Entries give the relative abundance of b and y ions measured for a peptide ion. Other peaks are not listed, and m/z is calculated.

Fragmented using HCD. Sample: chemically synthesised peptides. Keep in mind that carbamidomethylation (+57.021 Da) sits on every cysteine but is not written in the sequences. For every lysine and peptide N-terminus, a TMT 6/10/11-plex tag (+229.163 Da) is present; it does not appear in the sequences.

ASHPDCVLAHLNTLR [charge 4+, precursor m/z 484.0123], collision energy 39
616.378:999 y5; 449.208:979 b6 2+; 388.239:958 b2; 503.294:897 y4; 525.298:856 b3; 498.742:816 b7 2+; 369.193:550 b5 2+; 753.437:449 y6;
824.474:428 y7; 377.222:367 y6 2+; 175.119:347 y1; 555.284:347 b8 2+; 301.207:326 b1; 389.251:306 y3; 937.558:306 y8; 590.803:204 b9 2+;
469.283:143 y8 2+; 412.741:122 y7 2+; 656.346:122 y11 2+; 1036.626:102 y9; 263.153:82 b3 2+; 288.203:82 y2; 470.250:61 y12 3+; 598.832:61 y10 2+;
439.891:41 b10 3+; 518.817:41 y9 2+; 737.378:41 b5; 1109.561:41 b8; 1180.598:41 b9

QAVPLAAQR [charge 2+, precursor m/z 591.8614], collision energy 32
528.334:999 b3; 655.389:619 y6; 429.266:440 b2; 358.229:410 b1; 175.119:360 y1; 825.494:350 y8; 738.471:190 b5; 809.508:180 b6;
754.457:150 y7; 880.545:140 b7; 1008.604:110 b8; 374.215:40 y3; 445.252:40 y4; 303.178:30 y2; 558.336:20 y5; 625.387:20 b4

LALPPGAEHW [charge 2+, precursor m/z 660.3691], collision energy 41
527.375:999 b3; 414.291:779 b2; 343.254:240 b1; 342.156:170 y2; 793.363:90 y7; 778.502:80 b6; 849.540:60 b7; 696.310:50 y6;
978.582:50 b8; 624.428:40 b4; 205.097:30 y1; 471.199:10 y3; 599.257:10 y5

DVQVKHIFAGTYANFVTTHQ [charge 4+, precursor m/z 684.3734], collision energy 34
583.358:999 b6 2+; 389.241:909 b6 3+; 514.829:759 b5 2+; 284.135:529 y2; 426.936:450 b7 3+; 486.231:390 y4; 639.900:360 b7 2+; 475.959:340 b8 3+;
147.076:320 y1; 585.299:280 y5; 713.435:260 b8 2+; 499.638:240 b9 3+; 345.197:230 b1; 518.645:210 b10 3+; 668.375:200 b14 3+; 552.328:190 b11 3+;
385.183:180 y3; 777.464:180 b10 2+; 572.324:170 b3; 606.682:160 b12 3+; 732.367:150 y6; 846.410:150 y7; 1002.059:150 b14 2+; 827.988:140 b11 2+;
748.953:120 b9 2+; 630.361:110 b13 3+; 917.448:110 y8; 671.393:70 b4; 717.398:70 b15 3+; 909.519:60 b12 2+; 444.266:50 b2; 1238.580:50 y11

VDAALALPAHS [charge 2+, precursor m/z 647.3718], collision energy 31
411.199:999 y4; 243.109:819 y2; 770.461:809 b6; 883.545:799 b7; 699.424:270 b5; 594.851:250 b10 2+; 1051.635:250 b9; 586.340:180 b4;
444.266:130 b2; 524.283:80 y5; 329.239:70 b1; 314.146:60 y3; 515.303:50 b3; 980.598:30 b8; 850.478:20 y9; 965.505:10 y10

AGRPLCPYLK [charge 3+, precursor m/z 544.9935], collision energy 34
749.476:999 y4; 376.276:869 y1; 489.360:689 y2; 442.752:569 b6 2+; 375.242:500 y4 2+; 572.810:370 b8 2+; 257.669:340 b3 2+; 629.352:250 b9 2+;
652.423:250 y3; 362.737:200 b5 2+; 455.257:170 y5 2+; 514.330:140 b3; 301.207:120 b1; 666.887:110 y9 2+; 909.507:100 y5; 1119.643:100 y7;
491.279:90 b7 2+; 560.325:60 y7 2+; 1257.698:40 b9; 306.195:30 b4 2+; 358.229:30 b2; 724.467:20 b5

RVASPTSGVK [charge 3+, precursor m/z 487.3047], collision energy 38
376.276:999 y1; 619.398:599 y4; 532.366:509 y3; 720.445:220 y5; 322.208:190 b4 2+; 464.774:190 b7 2+; 493.285:170 b8 2+; 817.498:170 y6;
542.819:160 b9 2+; 475.344:150 y2; 193.639:120 b1 2+; 386.271:90 b1; 985.563:90 b8; 370.734:70 b5 2+; 421.258:60 b6 2+

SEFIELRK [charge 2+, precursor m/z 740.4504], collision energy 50
446.245:999 b2; 593.313:709 b3; 376.276:410 y1; 317.202:360 b1; 835.440:250 b5; 706.397:240 b4; 645.461:120 y3; 948.524:50 b6;
532.377:40 y2; 1034.656:20 y6; 774.503:10 y4; 887.588:10 y5; 1104.625:10 b7

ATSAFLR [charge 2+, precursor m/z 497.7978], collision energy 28
175.119:999 y1; 707.393:889 b5; 560.324:500 b4; 820.477:440 b6; 301.207:220 b1; 694.388:200 y6; 593.341:90 y5; 402.255:80 b2;
506.309:60 y4; 435.271:30 y3; 288.203:20 y2

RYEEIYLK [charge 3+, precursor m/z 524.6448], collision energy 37
404.214:999 b4 2+; 376.276:889 y1; 489.360:759 y2; 652.423:539 y3; 542.287:300 b6 2+; 339.692:270 b3 2+; 807.420:260 b4; 460.756:200 b5 2+;
920.504:150 b5; 765.507:140 y4; 1083.567:130 b6; 598.829:100 b7 2+; 193.639:80 b1 2+; 894.550:70 y5; 1196.651:60 b7

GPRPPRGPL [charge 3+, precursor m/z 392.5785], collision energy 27
270.676:999 b3 2+; 636.383:596 y6; 539.330:242 y5; 287.192:226 b1; 318.695:226 y6 2+; 637.398:177 b4; 229.155:129 y2; 319.203:97 b4 2+;
540.346:81 b3; 445.780:64 b6 2+; 474.290:64 b7 2+; 286.176:48 y3; 445.272:48 y8 2+; 442.277:32 y4; 522.817:32 b8 2+